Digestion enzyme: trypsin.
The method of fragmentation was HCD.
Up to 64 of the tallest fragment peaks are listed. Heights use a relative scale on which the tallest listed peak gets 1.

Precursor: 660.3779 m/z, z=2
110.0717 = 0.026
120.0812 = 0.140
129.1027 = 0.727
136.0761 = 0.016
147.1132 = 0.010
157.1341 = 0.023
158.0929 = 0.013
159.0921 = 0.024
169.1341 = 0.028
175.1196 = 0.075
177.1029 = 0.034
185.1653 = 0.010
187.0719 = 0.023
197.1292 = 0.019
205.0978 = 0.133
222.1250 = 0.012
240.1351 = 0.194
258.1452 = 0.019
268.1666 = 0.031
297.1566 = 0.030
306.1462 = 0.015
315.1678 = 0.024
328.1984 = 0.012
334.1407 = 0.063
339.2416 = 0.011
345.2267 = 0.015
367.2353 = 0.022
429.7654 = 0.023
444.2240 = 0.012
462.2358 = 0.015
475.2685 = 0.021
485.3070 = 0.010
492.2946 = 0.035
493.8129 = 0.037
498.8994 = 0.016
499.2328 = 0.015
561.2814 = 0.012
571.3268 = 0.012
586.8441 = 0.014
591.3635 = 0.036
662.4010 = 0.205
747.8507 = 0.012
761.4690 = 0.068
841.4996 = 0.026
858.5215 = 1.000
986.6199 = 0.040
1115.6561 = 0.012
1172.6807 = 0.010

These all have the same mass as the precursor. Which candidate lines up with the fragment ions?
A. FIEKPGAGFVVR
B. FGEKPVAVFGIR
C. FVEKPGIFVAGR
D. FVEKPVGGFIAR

Final answer: B, FGEKPVAVFGIR. In terms of matched b and y ions, the counts are 3 for A, 16 for B, 4 for C and 3 for D.

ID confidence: firm
Matched peaks:
120.08	immonium F
158.09	y1-NH3
169.13	int(PV-CO)
175.12	y1
177.10	a2
187.07	int(GE)
197.13	int(PV)
205.10	b2
240.14	int(EK-H2O)
258.15	int(EK)
268.17	int(PVA)
297.16	int(GEK-H2O)
306.15	a3
315.17	int(GEK)
328.20	y3-NH3
334.14	b3
345.23	y3
367.24	int(PVAV)
429.77	y8++
444.22	b4-H2O
462.24	b4
475.27	y4-NH3
492.29	y4
493.81	y9++
571.33	int(PVAVFG)
586.84	y11++
591.36	y5
662.40	y6
761.47	y7
841.50	y8-NH3
858.52	y8
986.62	y9
1115.66	y10
1172.68	y11